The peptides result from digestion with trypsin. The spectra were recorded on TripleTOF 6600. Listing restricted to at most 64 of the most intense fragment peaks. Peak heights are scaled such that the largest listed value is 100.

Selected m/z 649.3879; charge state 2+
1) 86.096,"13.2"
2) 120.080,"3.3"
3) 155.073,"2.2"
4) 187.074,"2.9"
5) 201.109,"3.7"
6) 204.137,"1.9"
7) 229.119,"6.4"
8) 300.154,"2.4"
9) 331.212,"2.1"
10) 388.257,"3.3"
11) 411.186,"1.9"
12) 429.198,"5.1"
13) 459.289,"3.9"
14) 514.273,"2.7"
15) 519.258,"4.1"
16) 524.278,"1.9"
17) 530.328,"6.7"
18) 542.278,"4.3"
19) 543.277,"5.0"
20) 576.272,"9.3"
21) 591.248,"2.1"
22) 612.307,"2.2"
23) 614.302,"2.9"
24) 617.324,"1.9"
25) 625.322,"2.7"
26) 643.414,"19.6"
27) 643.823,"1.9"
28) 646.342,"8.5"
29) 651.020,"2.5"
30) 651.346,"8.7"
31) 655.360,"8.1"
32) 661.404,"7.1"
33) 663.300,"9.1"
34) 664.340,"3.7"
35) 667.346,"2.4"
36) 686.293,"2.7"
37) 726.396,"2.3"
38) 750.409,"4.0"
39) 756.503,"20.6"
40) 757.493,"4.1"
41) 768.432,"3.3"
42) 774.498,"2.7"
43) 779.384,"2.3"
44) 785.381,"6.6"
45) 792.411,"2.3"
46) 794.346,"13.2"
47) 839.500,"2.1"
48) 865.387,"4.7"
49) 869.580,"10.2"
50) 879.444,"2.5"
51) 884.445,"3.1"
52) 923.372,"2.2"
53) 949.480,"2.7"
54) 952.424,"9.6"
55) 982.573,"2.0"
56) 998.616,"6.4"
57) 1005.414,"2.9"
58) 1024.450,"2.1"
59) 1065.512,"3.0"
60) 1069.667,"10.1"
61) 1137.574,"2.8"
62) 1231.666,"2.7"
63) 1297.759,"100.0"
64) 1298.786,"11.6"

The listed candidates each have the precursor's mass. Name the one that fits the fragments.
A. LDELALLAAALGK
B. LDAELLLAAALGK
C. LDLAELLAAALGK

B. Count of matched b and y ions: 11 for A, 15 for B and 11 for C.

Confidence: 99%
Fragment assignments: 86.096 = imm(L/I), 204.137 = y2, 229.119 = b2, 300.154 = b3, 388.257 = y4, 411.186 = b4-H2O, 429.198 = b4, 459.289 = y5, 524.278 = b5-H2O, 530.328 = y6, 542.278 = b5, 643.414 = y7, 655.360 = b6, 756.503 = y8, 839.500 = b8, 869.580 = y9, 998.616 = y10, 1069.667 = y11